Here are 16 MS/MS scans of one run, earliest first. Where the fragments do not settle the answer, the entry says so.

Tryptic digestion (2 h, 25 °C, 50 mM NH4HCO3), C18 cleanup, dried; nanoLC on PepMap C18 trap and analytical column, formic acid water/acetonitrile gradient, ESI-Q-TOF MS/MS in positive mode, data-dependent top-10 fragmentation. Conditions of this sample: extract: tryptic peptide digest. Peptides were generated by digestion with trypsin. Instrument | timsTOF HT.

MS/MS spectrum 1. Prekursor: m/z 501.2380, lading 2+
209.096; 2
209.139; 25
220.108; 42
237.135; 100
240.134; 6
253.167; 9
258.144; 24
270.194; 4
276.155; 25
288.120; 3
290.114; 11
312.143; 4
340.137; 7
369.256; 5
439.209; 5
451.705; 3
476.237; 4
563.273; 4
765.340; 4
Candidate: VHW(ox)SAEEK (highly likely)
Peak annotations:
* 276.155 = y2+
* 476.237 = y4+
* 563.273 = y5+
* 765.340 = y6+
* 451.705 = y7++
* 237.135 = b2+
* 439.209 = b3+
* 258.144 = y2-H2O+
* 209.139 = a2+
* 288.120 = internal SAE
* 290.114 = internal W(ox)S

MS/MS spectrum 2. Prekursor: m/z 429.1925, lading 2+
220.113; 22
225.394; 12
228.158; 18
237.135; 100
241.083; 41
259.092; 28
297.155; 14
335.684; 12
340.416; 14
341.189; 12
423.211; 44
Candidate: none found

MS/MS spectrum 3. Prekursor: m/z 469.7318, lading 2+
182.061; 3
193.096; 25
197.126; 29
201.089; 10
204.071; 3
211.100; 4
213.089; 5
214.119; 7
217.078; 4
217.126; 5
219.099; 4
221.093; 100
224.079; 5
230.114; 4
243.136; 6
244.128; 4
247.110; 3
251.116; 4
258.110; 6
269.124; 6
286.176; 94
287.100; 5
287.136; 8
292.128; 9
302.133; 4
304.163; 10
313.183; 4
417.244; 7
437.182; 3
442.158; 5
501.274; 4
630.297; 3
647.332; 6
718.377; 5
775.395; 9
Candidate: YGAETLER (almost certain)
Peak annotations:
* 304.163 = y2+
* 417.244 = y3+
* 647.332 = y5+
* 718.377 = y6+
* 775.395 = y7+
* 221.093 = b2+
* 292.128 = b3+
* 287.136 = y2-NH3+
* 501.274 = y4-NH3+
* 630.297 = y5-NH3+
* 193.096 = a2+
* 201.089 = internal AE
* 243.136 = internal LE
* 258.110 = internal GAE
* 302.133 = internal AET

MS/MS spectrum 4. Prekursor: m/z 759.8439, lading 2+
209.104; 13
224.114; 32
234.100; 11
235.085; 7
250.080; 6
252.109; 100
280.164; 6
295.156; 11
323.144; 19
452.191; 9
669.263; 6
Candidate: GGHAEEYGAETLER (about even)
Peak annotations:
* 252.109 = b3+
* 323.144 = b4+
* 452.191 = b5+
* 234.100 = b3-H2O+
* 224.114 = a3+
* 209.104 = internal HA

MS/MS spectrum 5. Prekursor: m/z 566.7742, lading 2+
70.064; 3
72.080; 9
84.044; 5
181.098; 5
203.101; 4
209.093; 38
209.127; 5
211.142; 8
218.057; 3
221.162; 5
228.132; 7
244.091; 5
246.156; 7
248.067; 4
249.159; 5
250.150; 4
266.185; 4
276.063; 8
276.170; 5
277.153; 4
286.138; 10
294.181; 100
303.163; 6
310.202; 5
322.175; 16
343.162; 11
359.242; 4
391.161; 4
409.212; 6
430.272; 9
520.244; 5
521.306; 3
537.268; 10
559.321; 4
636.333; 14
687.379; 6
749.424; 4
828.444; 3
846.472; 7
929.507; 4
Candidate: VADC(cam)GAEALAR (highly likely)
Peak annotations:
* 246.156 = y2+
* 359.242 = y3+
* 430.272 = y4+
* 559.321 = y5+
* 687.379 = y7+
* 286.138 = b3+
* 72.080 = immonium V
* 84.044 = immonium E-H2O

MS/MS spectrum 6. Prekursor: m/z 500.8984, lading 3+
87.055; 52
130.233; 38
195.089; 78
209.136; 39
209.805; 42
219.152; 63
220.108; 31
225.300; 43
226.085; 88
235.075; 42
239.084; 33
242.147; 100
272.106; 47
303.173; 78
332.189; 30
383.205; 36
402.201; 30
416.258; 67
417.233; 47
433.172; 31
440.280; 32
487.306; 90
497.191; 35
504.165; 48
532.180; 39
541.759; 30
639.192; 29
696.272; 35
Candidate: GHQDEFGNEALQR (more likely than not)
Peak annotations:
* 303.173 = y2+
* 416.258 = y3+
* 487.306 = y4+
* 195.089 = b2+
* 696.272 = b6-H2O+
* 87.055 = immonium N

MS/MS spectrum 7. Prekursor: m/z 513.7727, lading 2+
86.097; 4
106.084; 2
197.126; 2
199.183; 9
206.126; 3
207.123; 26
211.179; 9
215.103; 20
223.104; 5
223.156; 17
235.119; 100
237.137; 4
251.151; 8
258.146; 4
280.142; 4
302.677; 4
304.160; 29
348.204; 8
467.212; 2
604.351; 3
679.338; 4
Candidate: PHIFIDER (less likely)
Peak annotations:
* 304.160 = y2+
* 679.338 = y5+
* 235.119 = b2+
* 348.204 = b3+
* 207.123 = a2+
* 223.156 = internal HI-CO
* 251.151 = internal HI
* 86.097 = immonium L/I

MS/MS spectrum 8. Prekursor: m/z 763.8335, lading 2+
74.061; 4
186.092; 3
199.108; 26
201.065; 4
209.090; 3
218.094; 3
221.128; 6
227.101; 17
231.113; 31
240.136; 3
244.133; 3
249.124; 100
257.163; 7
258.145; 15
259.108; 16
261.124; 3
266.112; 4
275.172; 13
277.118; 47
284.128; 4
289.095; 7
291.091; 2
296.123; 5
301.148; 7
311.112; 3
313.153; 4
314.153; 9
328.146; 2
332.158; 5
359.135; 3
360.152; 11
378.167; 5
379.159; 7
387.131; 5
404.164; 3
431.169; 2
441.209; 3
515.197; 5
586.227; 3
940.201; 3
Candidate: no peptide assigned

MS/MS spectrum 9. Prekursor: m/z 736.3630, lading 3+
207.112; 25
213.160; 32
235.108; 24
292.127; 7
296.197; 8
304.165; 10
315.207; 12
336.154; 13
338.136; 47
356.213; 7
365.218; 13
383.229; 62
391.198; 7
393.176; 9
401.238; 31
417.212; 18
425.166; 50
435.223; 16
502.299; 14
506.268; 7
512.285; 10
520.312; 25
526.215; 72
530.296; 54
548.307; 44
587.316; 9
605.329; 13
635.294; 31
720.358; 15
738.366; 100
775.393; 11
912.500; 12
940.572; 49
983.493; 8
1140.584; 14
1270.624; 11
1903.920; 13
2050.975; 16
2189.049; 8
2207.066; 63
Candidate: GVFSK(cam)IGGHAEEYGAETLER (less likely); or GVFSKIGGH(cam)AEEYGAETLER (less likely)
The site of the modification is ambiguous.
Peak annotations under the best match:
* 775.393 = y7+
* 2050.975 = y18+
* 304.165 = b3+
* 391.198 = b4+
* 506.268 = b10++
* 1140.584 = b11+
* 1903.920 = b18+
* 2207.066 = precursor+

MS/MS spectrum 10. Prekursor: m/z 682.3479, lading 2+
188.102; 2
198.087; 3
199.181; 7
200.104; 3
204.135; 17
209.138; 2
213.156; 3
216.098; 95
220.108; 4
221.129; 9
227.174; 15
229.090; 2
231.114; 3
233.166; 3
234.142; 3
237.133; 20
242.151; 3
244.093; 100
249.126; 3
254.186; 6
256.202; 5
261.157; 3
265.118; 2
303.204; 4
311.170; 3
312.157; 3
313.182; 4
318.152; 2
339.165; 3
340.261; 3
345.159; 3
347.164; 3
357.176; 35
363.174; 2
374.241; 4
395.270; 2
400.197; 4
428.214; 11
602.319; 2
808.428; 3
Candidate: (cam)-DAIAQFEASAVGK (about even); or D(cam)AIAQFEASAVGK (less likely)
The site of the modification is ambiguous.
Peak annotations under the best match:
* 204.135 = y2+
* 303.204 = y3+
* 374.241 = y4+
* 808.428 = y8+
* 244.093 = b2+
* 357.176 = b3+
* 428.214 = b4+
* 339.165 = b3-H2O+
* 216.098 = a2+
* 200.104 = internal AQ

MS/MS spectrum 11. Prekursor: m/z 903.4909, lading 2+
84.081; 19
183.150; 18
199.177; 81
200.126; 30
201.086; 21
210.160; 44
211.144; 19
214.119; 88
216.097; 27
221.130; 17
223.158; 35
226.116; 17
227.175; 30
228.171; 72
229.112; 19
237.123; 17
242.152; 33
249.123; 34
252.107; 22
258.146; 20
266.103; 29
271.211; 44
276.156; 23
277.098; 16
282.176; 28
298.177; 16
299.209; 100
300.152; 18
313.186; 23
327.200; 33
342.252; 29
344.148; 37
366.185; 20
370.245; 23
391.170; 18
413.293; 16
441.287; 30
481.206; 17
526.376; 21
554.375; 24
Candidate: unknown

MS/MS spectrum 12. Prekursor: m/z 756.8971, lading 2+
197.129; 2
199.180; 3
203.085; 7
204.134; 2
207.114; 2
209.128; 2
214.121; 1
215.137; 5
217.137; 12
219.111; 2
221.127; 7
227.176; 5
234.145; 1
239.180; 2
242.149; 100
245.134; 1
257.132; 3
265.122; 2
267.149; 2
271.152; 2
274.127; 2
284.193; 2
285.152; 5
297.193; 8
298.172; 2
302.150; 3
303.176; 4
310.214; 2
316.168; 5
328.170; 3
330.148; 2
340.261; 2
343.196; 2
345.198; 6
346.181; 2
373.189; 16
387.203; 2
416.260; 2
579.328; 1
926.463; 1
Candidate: AVAMITFAQ(deam)YLQR (highly likely)
Peak annotations:
* 303.176 = y2+
* 416.260 = y3+
* 579.328 = y4+
* 926.463 = y7+
* 242.149 = b3+
* 373.189 = b4+
* 345.198 = a4+
* 197.129 = internal IT-H2O
* 203.085 = internal AM
* 215.137 = internal IT
* 219.111 = internal FA
* 302.150 = internal VAM
* 316.168 = internal AMI
* 328.170 = internal MIT-H2O
* 346.181 = internal MIT

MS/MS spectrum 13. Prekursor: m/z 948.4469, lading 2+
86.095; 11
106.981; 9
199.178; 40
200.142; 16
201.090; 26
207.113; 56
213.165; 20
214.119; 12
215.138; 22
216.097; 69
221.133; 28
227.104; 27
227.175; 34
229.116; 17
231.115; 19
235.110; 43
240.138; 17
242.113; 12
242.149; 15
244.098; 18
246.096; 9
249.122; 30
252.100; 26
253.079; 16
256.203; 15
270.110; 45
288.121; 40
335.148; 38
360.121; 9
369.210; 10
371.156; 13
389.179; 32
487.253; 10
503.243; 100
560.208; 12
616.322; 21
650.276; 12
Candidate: Q(deam)ASFTNFDPTGLLPAC(cam)R (about even)
Peak annotations:
* 335.148 = y2+
* 503.243 = y4+
* 616.322 = y5+
* 201.090 = b2+
* 288.121 = b3+
* 650.276 = b6+
* 270.110 = b3-H2O+
* 371.156 = internal DPTG
* 86.095 = immonium L/I

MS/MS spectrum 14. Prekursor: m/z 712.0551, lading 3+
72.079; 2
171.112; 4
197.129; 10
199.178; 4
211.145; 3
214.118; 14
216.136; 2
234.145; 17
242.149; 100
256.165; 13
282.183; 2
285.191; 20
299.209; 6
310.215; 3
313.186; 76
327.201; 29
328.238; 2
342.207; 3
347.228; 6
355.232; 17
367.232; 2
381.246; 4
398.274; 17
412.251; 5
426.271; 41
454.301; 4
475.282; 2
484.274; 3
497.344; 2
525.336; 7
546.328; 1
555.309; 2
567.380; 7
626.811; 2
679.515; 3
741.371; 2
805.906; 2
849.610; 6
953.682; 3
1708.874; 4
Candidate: VAAALVEAVNH(cam)IDDIAGALSK (less likely); or VAAALVEAVNHID(cam)DIAGALSK (less likely); or VAAALVEAVNHIDD(cam)IAGALSK (less likely)
The site of the modification is ambiguous.
Peak annotations under the best match:
* 234.145 = y2+
* 347.228 = y3+
* 475.282 = y5+
* 546.328 = y6+
* 1708.874 = y16+
* 171.112 = b2+
* 242.149 = b3+
* 313.186 = b4+
* 426.271 = b5+
* 525.336 = b6+
* 216.136 = y2-H2O+
* 285.191 = a4+
* 398.274 = a5+
* 497.344 = a6+
* 214.118 = internal VN
* 256.165 = internal AAL
* 327.201 = internal AAAL
* 355.232 = internal AALV
* 72.079 = immonium V

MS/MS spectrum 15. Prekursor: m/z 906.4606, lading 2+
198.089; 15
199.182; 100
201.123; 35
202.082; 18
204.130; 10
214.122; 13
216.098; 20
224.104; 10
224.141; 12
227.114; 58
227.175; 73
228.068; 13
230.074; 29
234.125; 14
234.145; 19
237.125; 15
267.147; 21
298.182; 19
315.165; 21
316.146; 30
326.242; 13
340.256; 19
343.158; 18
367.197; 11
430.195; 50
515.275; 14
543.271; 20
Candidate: SLDNISQALSELSNLHA (about even)
Peak annotations:
* 227.114 = y2+
* 201.123 = b2+
* 316.146 = b3+
* 430.195 = b4+
* 543.271 = b5+
* 315.165 = internal NIS
* 343.158 = internal LDN

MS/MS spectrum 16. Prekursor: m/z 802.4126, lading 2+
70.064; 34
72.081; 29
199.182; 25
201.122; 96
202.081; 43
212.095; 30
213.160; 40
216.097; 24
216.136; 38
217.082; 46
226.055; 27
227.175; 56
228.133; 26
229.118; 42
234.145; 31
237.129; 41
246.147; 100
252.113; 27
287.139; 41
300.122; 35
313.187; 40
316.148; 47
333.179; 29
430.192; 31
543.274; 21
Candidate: SLDNISQALSELSNL (highly likely)
Peak annotations:
* 246.147 = y2+
* 333.179 = y3+
* 201.122 = b2+
* 316.148 = b3+
* 430.192 = b4+
* 543.274 = b5+
* 228.133 = y2-H2O+
* 229.118 = y2-NH3+
* 313.187 = internal QAL